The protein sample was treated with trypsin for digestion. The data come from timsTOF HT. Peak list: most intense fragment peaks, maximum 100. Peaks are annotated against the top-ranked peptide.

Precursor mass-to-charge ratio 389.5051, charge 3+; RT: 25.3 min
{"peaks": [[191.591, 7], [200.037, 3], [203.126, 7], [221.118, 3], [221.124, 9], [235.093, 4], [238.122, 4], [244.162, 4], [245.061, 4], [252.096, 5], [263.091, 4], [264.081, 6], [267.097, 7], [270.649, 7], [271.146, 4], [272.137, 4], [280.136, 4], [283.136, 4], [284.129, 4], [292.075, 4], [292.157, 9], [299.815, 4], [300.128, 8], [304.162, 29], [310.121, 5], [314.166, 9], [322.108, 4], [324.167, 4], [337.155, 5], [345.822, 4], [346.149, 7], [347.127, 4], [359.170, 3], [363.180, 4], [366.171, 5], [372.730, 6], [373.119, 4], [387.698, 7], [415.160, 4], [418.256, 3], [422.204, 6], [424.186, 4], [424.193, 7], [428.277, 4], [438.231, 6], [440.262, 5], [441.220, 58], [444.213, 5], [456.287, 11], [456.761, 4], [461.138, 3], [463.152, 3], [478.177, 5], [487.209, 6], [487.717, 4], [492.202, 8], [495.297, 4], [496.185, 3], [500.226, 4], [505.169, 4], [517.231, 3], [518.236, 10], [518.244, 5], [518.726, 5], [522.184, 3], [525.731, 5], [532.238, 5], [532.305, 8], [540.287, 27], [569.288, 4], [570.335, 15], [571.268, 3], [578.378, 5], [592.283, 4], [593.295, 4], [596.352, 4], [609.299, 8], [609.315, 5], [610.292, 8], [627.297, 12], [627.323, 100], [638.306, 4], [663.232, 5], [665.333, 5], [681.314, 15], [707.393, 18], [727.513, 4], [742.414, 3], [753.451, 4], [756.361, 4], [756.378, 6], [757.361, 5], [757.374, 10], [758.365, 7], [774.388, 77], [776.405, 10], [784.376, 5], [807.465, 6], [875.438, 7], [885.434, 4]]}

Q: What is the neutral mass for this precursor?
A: 1165.493 Da [(m/z − 1.00728) × 3].

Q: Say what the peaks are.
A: a2 264.081; y4^2 270.649; b2 292.075; y2 304.162; y5^2 314.166; SVH internal 324.167; y6^2 387.698; y3-NH3 424.193; y3 441.220; C[Carbamidomethyl]TFS internal 496.185; y8^2 518.236; b4-H2O 522.184; y4 540.287; y5-H2O 609.315; y5-NH3 610.292; y5 627.323; y6-H2O 756.378; y6-NH3 757.361; y6 774.388; y7 875.438

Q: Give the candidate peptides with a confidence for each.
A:
1. MC[Carbamidomethyl]TFSVHER (confidence 99%)

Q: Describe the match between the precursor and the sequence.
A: Error in ppm: -6.3 (calculated m/z 389.5076).

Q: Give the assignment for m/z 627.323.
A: The peak at m/z 627.323 is assigned to y5, which represents the last 5 residues (SVHER), charge 1+.

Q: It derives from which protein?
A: Ribonuclease PH (NEF87_002550, A0ABY6HS78), residues 86 to 94.